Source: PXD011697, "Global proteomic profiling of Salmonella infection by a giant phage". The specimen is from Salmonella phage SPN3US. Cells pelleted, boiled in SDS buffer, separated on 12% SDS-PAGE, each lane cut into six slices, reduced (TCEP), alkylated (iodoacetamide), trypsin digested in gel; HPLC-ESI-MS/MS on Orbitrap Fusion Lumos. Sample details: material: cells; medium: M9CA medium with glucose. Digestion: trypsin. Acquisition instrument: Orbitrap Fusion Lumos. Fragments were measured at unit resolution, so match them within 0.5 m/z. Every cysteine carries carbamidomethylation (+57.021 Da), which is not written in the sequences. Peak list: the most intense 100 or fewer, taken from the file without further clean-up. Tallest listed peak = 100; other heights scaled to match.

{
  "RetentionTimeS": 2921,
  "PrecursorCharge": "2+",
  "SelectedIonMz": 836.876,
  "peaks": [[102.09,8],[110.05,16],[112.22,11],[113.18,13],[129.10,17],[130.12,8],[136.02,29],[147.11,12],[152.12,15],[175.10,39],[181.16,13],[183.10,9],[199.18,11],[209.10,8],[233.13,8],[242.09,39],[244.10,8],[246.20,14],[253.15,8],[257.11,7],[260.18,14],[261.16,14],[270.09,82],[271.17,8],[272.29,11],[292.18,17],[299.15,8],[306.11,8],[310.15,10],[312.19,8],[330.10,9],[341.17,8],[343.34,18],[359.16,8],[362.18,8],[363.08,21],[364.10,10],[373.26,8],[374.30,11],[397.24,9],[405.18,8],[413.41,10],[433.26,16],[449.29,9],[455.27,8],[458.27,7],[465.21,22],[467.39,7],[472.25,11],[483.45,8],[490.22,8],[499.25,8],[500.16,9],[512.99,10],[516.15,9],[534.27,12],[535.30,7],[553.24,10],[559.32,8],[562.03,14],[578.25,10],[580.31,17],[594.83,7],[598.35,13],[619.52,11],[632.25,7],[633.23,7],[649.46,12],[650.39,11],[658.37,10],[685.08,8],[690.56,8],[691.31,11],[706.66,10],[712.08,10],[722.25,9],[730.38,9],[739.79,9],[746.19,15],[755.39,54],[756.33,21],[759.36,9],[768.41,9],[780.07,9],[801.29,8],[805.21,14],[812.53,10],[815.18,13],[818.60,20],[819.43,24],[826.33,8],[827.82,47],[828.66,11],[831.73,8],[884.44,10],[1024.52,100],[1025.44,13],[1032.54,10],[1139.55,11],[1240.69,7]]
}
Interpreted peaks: 175.10: y1 | 272.29: y2 | 343.34: y3 | 458.27: y4 | 658.37: y6 | 755.39: y7 | 826.33: y8 | 1024.52: y10 | 512.99: y10^2 | 1139.55: y11 | 1240.69: y12 | 270.09: b2 | 433.26: b3 | 534.27: b4 | 746.19: b6 | 455.27: y9-H2O^2 | 253.15: b2-NH3 | 516.15: b4-H2O | 632.25: b5-NH3 | 113.18: a1 | 242.09: a2 | 405.18: a3 | 827.82: p-H2O^2 | 136.02: immonium Y | 756.33: y7 isotope | 1025.44: y10 isotope
Top hit: [Delta:H(2)C(2)]-NEYTDPTAPAEDAPR, strong, 85%
Calculated monoisotopic mass: 1671.7376 Da | Cleavages seen: 12 of 14 | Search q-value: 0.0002 | Observed mass: 1671.737 Da